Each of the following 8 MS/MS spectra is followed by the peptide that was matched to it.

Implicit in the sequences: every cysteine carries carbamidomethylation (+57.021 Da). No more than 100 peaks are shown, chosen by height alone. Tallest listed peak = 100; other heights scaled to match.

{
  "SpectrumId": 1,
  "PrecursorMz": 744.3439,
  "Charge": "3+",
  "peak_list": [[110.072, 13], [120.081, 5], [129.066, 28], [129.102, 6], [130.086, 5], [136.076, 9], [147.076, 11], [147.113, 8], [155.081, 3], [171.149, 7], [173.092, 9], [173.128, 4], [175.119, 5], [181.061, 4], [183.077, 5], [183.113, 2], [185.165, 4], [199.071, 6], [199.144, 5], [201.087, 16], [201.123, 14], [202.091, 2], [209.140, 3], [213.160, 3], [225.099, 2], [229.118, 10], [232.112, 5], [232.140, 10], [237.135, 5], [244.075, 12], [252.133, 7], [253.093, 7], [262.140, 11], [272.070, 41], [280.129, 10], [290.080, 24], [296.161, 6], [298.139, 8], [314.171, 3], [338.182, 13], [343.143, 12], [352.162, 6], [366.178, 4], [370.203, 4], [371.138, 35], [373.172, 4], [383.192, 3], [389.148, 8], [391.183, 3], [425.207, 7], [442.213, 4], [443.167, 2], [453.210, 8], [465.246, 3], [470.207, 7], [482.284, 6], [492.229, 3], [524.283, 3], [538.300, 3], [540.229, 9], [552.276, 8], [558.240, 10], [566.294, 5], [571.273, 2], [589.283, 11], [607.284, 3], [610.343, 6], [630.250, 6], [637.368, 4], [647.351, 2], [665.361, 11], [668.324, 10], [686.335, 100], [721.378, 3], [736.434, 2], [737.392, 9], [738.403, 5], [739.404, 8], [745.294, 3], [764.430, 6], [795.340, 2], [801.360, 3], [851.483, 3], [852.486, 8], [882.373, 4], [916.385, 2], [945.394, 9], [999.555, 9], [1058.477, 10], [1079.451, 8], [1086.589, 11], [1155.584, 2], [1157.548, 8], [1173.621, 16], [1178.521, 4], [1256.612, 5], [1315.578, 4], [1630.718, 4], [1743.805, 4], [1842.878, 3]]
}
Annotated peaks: y1 +K at 147.113, y2 +D at 262.140, y3 +E at 391.183, y4 +T at 492.229, y5 +P at 589.283, y6 +P at 686.335, y7 +D at 801.360, y8 +D at 916.385, y9 +Y at 1079.451, y9(2+) at 540.229, y10 +V at 1178.521, y11 +H at 1315.578, y14 +SID at 1630.718, y15 +L at 1743.805, y16 +V at 1842.878, b2 +EC at 290.080, b3 +V at 389.148, y1-18 at 129.102, y1-17 at 130.086, y3-18 at 373.172, y5-18 at 571.273, y6-18 at 668.324, b2-18 at 272.070, b3-18 at 371.138, b4-18 at 470.207, int VV-28 at 171.149, int LS-28 at 173.128, int LS-18 at 183.113, int VL-28 at 185.165, int VV at 199.144, int LS at 201.123, int HV-28 at 209.140, int VL at 213.160, int DH-28 at 225.099, int ID at 229.118, int HV at 237.135, int DH at 253.093, int PPT at 296.161, int DHV at 352.162, int IDH at 366.178, int SIDH at 453.210, int IDHV at 465.246, imm(H) at 110.072, imm(Y) at 136.076
Assignment: ECVVLSIDHVYDDPPTEDK
Estimated probability: 0.99
Formula: C96H147N23O36S | Order not fixed by the main ion series: E1-C2, S6-D8

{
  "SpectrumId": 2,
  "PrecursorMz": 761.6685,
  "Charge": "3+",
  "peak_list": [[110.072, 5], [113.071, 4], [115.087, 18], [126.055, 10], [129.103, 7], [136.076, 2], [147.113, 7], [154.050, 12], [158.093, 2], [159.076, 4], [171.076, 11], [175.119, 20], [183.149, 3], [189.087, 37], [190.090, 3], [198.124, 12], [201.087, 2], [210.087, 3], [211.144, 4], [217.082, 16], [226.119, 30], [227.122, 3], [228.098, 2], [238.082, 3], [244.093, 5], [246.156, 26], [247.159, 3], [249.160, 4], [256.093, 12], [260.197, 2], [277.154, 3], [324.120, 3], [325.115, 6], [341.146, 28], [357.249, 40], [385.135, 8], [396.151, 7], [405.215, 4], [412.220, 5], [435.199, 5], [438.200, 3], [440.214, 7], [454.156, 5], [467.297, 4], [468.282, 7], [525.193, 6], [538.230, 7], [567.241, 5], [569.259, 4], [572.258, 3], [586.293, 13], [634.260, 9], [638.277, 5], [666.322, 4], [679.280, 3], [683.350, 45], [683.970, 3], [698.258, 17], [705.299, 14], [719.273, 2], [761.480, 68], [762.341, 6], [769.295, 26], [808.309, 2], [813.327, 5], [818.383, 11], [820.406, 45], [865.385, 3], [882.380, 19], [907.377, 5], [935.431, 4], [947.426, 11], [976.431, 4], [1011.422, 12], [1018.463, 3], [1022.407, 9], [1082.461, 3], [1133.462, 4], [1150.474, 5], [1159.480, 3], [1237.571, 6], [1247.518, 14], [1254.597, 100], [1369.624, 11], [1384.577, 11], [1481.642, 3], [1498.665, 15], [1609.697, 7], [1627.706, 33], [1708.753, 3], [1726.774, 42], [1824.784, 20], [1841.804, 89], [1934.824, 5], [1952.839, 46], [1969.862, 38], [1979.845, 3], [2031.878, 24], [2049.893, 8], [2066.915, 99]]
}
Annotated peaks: y1 +R at 175.119, y2 +A at 246.156, y5 +PNE at 586.293, y6 +P at 683.350, y7 +H at 820.406, y8 +D at 935.431, y10 +YR at 1254.597, y11 +D at 1369.624, y12 +E at 1498.665, y13 +E at 1627.706, y14 +V at 1726.774, y15 +D at 1841.804, y16 +Q at 1969.862, y17 +P at 2066.915, b2 +SE at 217.082, y1-17 at 158.093, y6-17 at 666.322, y10-17 at 1237.571, y12-17 at 1481.642, y13-18 at 1609.697, y14-18 at 1708.753, y15-17 at 1824.784, y16-17 at 1952.839, y16-18(2+) at 976.431, y17-17 at 2049.893, b6-18 at 638.277, a2 at 189.087, int PQ-28 at 198.124, int EA at 201.087, int PQ at 226.119, int QD at 244.093, int PQD at 341.146, int DYR at 435.199, int PPNE at 438.200, int PQDV at 440.214, int PQDVE at 569.259, int YRDH at 572.258, imm(H) at 110.072, imm(Y) at 136.076, a2+i at 190.090, int PQ+i at 227.122, y2+i at 247.159
Assignment: SEPQDVEEDYRDHPPNEAR
Estimated probability: 0.99
Formula: C94H139N29O38 | Order not fixed by the main ion series: S1-E2, Y10-R11, P15-E17

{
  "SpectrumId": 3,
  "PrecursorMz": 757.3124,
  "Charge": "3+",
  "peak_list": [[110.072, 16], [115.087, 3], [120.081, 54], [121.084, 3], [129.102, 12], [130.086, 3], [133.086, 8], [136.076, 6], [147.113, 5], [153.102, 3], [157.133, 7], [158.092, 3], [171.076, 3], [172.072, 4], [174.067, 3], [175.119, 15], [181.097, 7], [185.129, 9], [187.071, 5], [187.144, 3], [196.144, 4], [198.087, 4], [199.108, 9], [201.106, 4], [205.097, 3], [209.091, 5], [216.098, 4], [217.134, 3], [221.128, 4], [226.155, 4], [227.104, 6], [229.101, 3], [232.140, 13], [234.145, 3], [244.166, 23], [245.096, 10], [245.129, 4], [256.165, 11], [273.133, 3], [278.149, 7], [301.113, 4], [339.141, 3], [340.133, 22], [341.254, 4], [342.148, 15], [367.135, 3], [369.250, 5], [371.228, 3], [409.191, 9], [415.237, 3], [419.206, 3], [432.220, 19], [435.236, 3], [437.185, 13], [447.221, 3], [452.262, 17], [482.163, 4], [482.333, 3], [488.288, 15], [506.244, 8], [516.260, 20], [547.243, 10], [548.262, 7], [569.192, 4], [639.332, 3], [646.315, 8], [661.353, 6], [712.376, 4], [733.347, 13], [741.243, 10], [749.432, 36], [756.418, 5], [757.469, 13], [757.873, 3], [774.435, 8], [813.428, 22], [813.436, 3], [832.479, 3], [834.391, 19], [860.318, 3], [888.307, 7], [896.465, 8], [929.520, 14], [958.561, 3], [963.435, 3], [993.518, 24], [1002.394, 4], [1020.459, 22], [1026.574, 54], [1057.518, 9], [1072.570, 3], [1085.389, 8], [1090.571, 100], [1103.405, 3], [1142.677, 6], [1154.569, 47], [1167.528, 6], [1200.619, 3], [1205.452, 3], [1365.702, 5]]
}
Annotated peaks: y1 +R at 175.119, y2 +G at 232.140, y3(2+) +E at 181.097, y4 +A at 432.220, y5 +D at 547.243, y6 +V at 646.315, y7 +S at 733.347, y8 +T at 834.391, y9 +E at 963.435, y10 +G at 1020.459, y11 +F at 1167.528, b4 at 367.135, b5 +D at 482.163, b6 +S at 569.192, b8 +GD at 741.243, b9 +F at 888.307, b11 +NT at 1103.405, y1-17 at 158.092, y8-17(2+) at 409.191, b11-18 at 1085.389, a4 at 339.141, a9 at 860.318, imm(H) at 110.072, imm(F) at 120.081, imm(F)+i at 121.084
Assignment: GDGHDSGDFNTFGETSVDAEGR
Estimated probability: 0.99
Formula: C92H132N28O40 | Protein match: Protein phosphatase 1 regulatory subunit 21 (LOC118275637, A0A2H1WQV2) | Order not fixed by the main ion series: G1-H4, G7-D8, N10-T11

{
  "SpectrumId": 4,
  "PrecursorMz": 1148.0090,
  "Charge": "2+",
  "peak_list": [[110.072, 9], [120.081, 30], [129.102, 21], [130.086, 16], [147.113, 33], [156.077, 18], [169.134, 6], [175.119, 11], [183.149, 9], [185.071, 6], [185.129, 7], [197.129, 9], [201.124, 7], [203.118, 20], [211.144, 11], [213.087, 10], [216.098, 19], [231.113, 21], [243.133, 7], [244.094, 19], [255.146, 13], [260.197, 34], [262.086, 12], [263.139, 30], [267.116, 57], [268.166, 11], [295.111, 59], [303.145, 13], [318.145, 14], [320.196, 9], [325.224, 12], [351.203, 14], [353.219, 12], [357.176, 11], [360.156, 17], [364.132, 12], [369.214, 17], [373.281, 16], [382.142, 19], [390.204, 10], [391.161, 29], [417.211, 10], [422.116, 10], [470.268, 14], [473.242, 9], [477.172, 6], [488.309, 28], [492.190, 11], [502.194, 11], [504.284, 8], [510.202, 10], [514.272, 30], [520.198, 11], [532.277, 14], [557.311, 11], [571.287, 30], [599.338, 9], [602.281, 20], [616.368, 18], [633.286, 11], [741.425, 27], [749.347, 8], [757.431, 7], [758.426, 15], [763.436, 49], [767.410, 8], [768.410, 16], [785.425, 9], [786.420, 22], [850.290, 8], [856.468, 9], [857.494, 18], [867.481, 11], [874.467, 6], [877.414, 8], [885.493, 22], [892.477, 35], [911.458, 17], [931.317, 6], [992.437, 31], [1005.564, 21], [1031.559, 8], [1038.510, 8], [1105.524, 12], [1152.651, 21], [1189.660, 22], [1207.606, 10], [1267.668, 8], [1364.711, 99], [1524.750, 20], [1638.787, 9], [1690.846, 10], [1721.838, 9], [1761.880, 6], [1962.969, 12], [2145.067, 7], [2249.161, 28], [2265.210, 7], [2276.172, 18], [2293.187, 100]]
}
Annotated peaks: y1 +K at 147.113, y2 +L at 260.197, y3 +I at 373.281, y4 +D at 488.309, y5 +Q at 616.368, y6 +F at 763.436, y7 +E at 892.477, y8 +L at 1005.564, y10 +DF at 1267.668, y11 +P at 1364.711, y12 +C at 1524.750, y13 +N at 1638.787, b2 +M(+15.99)F at 295.111, b3 +S at 382.142, b4 +Q at 510.202, b7 +M(+15.99)NC at 931.317, y1-18 at 129.102, y1-17 at 130.086, y5-17 at 599.338, y7-18 at 874.467, b2-64 at 231.113, b3-64 at 318.145, b3-18 at 364.132, b4-18 at 492.190, a2 at 267.116, int QDI at 357.176, int PDF at 360.156, int FLE at 390.204, int FQD at 391.161, int M(+15.99)NC at 422.116, int PDFL at 473.242, int PDFLE at 602.281, int PDFLEF at 749.347, imm(F) at 120.081
Assignment: M(+15.99)FSQM(+15.99)NCPDFLEFQDILK
Estimated probability: 0.99
Formula: C101H151N23O32S3 | Protein match: Protein MIX23 (LOC118268266, A0A2H1WUR8) | Order not fixed by the main ion series: M1-F2, D9-F10

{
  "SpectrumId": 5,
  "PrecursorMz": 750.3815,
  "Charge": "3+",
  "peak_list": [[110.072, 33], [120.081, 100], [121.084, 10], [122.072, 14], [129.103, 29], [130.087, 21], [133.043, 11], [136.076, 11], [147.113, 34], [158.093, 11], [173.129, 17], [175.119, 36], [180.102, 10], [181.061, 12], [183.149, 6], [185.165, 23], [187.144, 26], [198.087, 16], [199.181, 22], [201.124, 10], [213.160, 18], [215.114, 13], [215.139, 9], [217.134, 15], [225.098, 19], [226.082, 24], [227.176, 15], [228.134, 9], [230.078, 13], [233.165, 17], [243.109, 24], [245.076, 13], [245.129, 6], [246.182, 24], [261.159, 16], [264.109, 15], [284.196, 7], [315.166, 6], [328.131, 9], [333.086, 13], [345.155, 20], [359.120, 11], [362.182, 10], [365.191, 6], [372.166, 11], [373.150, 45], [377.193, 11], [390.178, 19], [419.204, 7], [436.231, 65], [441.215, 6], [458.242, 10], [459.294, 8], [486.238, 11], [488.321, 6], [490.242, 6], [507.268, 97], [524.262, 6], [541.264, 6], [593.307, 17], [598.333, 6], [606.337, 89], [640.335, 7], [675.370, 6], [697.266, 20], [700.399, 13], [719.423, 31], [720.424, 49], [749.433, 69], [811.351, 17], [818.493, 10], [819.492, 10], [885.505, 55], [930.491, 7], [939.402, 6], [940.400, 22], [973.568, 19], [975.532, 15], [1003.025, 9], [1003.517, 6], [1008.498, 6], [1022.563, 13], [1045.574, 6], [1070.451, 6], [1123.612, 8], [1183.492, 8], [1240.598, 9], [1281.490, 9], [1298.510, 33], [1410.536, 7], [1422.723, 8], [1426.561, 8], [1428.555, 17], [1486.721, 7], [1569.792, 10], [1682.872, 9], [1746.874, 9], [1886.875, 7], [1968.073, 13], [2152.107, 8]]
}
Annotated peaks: y1 +K at 147.113, y2 +V at 246.182, y3(2+) +V at 173.129, y4 +N at 459.294, y6 +TD at 675.370, y8 +PL at 885.505, y9 +H at 1022.563, y10 +T at 1123.612, y13 +DM(+15.99)T at 1486.721, y15 +LF at 1746.874, y16(2+) +L at 930.491, b2 +QN at 243.109, b3 +F at 390.178, y1-18 at 129.103, y1-17 at 130.087, y13-64 at 1422.723, y14-64 at 1569.792, y15-64 at 1682.872, b2-18 at 225.098, b2-17 at 226.082, b3-18 at 372.166, b3-17 at 373.150, b4-17 at 486.238, b5-18 at 598.333, b16-18 at 1886.875, a2 at 215.114, a3 at 362.182, int PLTDN at 541.264, int PLTDNV at 640.335, imm(H) at 110.072, imm(F) at 120.081, imm(F)+i at 121.084
Assignment: QNFLLFDM(+15.99)TTHPLTDNVVK
Estimated probability: 0.99
Formula: C101H157N25O31S | Order not fixed by the main ion series: Q1-N2, L5-F6, D7-T9, P12-L13, T14-D15

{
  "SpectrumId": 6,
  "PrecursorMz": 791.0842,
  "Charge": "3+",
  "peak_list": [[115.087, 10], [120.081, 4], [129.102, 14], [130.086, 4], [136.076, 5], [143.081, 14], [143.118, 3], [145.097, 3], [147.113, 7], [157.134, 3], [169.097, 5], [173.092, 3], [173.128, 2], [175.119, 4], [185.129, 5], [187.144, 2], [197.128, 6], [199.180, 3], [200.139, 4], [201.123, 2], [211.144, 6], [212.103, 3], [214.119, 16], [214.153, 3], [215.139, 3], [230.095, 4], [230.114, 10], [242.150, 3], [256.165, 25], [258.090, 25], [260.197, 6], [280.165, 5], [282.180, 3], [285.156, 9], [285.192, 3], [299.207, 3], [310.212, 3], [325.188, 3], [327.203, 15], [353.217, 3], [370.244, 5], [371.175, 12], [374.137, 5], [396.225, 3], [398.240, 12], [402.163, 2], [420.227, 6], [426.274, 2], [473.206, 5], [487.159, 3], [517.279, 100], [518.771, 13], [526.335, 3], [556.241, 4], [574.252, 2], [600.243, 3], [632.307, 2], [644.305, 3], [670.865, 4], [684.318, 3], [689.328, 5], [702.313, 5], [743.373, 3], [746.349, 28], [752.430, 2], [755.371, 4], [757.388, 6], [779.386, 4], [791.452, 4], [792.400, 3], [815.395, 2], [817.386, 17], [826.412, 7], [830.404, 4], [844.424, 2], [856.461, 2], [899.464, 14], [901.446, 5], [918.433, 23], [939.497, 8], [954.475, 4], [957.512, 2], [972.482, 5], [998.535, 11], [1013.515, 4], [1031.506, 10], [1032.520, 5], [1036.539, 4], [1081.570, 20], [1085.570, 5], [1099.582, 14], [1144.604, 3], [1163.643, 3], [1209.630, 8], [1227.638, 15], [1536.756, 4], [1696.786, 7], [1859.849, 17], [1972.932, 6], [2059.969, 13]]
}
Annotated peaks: y1 +K at 147.113, y2 +I at 260.197, y3 +C at 420.227, y4 +P at 517.279, y5 +D at 632.307, y6 +G at 689.328, y7 +G at 746.349, y8 +A at 817.386, y9 +T at 918.433, y11 +IL at 1144.604, b2 +AA at 143.081, b3 +I at 256.165, b4 +A at 327.203, b5 +A at 398.240, b6 +K at 526.335, b8 +PE at 752.430, b9 +M(+15.99) at 899.464, b10 +V at 998.535, b11 +T at 1099.582, b12 +Q at 1227.638, b13(2+) +I at 670.865, y1-18 at 129.102, y1-17 at 130.086, y10-18 at 1013.515, b11-18 at 1081.570, b12-64 at 1163.643, b12-18 at 1209.630, a2 at 115.087, a4 at 299.207, a5 at 370.244, int TA-28 at 145.097, int AI-28 at 157.134, int TA at 173.092, int VT-28 at 173.128, int AI at 185.129, int LT-28 at 187.144, int LT-18 at 197.128, int AK at 200.139, int VT at 201.123, int TQ-18 at 212.103, int QI-28 at 214.153, int LT at 215.139, int PC-28 at 230.095, int TQ at 230.114, int QI at 242.150, int PC at 258.090, int PCI at 371.175, int PEM(+15.99) at 374.137, int PEM(+15.99)V at 473.206, int PEM(+15.99)VT at 574.252, int PEM(+15.99)VTQ at 702.313
Assignment: AAIAAKPEM(+15.99)VTQILTAGGDPCIK
Estimated probability: 0.99
Formula: C102H175N27O33S2 | Order not fixed by the main ion series: P7-E8

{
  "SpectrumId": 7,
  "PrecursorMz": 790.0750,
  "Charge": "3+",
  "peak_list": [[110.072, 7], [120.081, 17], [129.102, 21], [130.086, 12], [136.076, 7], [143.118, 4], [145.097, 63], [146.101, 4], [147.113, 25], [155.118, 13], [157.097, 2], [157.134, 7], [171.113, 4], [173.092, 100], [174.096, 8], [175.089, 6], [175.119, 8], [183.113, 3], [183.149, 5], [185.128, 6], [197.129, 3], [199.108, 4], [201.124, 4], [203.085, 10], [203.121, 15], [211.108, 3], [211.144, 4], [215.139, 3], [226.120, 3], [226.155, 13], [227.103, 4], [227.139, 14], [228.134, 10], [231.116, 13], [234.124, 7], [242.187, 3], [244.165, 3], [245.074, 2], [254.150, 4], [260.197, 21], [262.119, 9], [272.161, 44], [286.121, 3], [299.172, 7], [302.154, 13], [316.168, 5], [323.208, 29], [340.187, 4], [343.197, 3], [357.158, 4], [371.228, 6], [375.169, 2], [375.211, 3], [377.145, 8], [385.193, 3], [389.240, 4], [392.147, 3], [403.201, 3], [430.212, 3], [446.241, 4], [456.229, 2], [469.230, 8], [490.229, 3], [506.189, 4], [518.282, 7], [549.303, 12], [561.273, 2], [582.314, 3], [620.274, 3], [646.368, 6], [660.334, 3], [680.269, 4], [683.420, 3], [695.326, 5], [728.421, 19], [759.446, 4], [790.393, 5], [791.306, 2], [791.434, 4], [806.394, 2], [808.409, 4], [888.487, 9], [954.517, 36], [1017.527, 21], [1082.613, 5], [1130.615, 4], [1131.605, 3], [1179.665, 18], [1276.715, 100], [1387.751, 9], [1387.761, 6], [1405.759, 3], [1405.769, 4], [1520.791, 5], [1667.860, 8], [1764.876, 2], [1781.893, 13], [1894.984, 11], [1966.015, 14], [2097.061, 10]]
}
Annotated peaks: y1 +K at 147.113, y2 +I at 260.197, y3 +E at 389.240, y4 +E at 518.282, y6 +PI at 728.421, y8 +PE at 954.517, y9 +K at 1082.613, y10 +P at 1179.665, y11 +P at 1276.715, y12 +E at 1405.759, y13 +D at 1520.791, y14 +F at 1667.860, y15 +N at 1781.893, y16 +L at 1894.984, y17 +A at 1966.015, y18 +M at 2097.061, b2 +TA at 173.092, b3 +V at 272.161, b4 +M at 403.201, y1-18 at 129.102, y1-17 at 130.086, y2-18 at 242.187, y3-18 at 371.228, y12-18 at 1387.751, y15-17 at 1764.876, b3-18 at 254.150, b4-18 at 385.193, b5-18 at 456.229, a2 at 145.097, a3 at 244.165, int AV-28 at 143.118, int AL-28 at 157.134, int AV at 171.113, int MA-28 at 175.089, int PI-28 at 183.149, int AL at 185.128, int EP-28 at 199.108, int MA at 203.085, int VM-28 at 203.121, int PI at 211.144, int PK at 226.155, int EP at 227.103, int LN at 228.134, int VM at 231.116, int NF-28 at 234.124, int NF at 262.119, int ALN at 299.172, int AVM at 302.154, int MAL at 316.168, int PPK at 323.208, int EPI at 340.187, int NFD at 377.145, int FDE at 392.147, int MALN at 430.212, int ALNF at 446.241, int EPIE at 469.230, int LNFD at 490.229, int NFDE at 506.189, int PPKPE at 549.303, int PIEEI at 582.314, int PEPIEE at 695.326, imm(F) at 120.081, a2+i at 146.101, b2+i at 174.096
Assignment: TAVMALNFDEPPKPEPIEEIK
Estimated probability: 0.99
Formula: C107H170N24O34S | Order not fixed by the main ion series: T1-A2, P14-E15, P16-I17

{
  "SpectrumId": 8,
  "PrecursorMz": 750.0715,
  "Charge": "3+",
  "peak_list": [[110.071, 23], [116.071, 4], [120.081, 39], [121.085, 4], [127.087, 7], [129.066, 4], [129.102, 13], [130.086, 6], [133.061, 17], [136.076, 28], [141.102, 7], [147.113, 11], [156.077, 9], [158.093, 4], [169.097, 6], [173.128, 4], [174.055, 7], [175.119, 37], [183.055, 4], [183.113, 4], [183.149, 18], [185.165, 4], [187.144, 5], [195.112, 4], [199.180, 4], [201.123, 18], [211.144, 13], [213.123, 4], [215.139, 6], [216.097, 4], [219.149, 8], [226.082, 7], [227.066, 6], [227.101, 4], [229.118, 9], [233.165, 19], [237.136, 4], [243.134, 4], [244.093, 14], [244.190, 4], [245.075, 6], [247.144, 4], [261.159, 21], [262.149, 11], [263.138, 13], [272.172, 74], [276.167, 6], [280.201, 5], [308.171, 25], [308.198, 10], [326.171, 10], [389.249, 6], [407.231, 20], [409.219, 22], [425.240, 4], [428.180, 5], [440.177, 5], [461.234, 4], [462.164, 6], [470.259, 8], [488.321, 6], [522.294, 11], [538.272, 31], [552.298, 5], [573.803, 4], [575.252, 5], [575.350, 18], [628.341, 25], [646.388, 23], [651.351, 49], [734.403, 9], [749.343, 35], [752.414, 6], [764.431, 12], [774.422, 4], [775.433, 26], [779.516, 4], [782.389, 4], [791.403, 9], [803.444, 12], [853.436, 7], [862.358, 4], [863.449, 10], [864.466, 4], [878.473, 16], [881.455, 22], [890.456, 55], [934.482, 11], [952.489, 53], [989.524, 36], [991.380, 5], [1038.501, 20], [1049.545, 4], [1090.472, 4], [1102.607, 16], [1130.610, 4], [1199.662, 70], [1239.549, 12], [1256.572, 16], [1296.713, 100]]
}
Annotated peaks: y1 +R at 175.119, y2 +T at 276.167, y3 +L at 389.249, y4 +V at 488.321, y5 +S at 575.350, y6 +A at 646.388, y7 +E at 775.433, y8 +D at 890.456, y9 +V at 989.524, y10 +L at 1102.607, y11 +P at 1199.662, y12 +P at 1296.713, b3 +VAH at 308.171, b7 at 752.414, b8 +E at 881.455, b9 +A at 952.489, b10 +P at 1049.545, b11(2+) +P at 573.803, y1-17 at 158.093, b7-18 at 734.403, b8-18 at 863.449, b9-18 at 934.482, int AP-28 at 141.102, int AP at 169.097, int PL-28 at 183.149, int LT-28 at 187.144, int PP at 195.112, int PL at 211.144, int LT at 215.139, int DE-18 at 227.066, int HV at 237.136, int DE at 245.075, int PPL at 308.198, int PLVD at 425.240, int PPLVD at 522.294, imm(H) at 110.071
Assignment: VAHVMLTEAPPLVDEASVLTR
Estimated probability: 0.99
Formula: C99H166N26O31S | Protein match: Ankyrin repeat and zinc finger domain-containing protein 1 (LOC118269295, A0A9R0D517) | Order not fixed by the main ion series: V1-H3, V4-T7

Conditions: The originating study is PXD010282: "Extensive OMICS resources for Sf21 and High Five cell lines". Species in the dataset: Spodoptera frugiperda and Trichoplusia ni. Proteogenomic resource study building genome assemblies and gene predictions for the insect cell lines Sf21 (Spodoptera frugiperda) and High Five (Trichoplusia ni). Deep proteomes of each cell line were acquired to validate predicted genes; there is no experimental treatment. The protease used was trypsin. Fragment peaks have been charge-reduced to 1+ wherever their charge could be determined.